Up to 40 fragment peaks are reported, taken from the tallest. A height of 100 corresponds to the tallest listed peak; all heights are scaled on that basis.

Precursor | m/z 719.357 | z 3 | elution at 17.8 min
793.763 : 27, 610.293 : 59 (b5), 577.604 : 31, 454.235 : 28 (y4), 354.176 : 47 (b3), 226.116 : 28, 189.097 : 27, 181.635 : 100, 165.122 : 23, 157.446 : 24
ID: QQPQQQQPQQQQQVLNAH
Confidence: weak
Precursor neutral mass: 2155.049 Da

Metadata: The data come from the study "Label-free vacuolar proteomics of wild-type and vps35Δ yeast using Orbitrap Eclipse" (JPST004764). Taxon: Saccharomyces cerevisiae. Sample details: strain: BY4741; material: isolated vacuoles; genotype: vps35 deletion; time: stationary phase. Digested with trypsin. Acquired on Orbitrap Eclipse with HCD.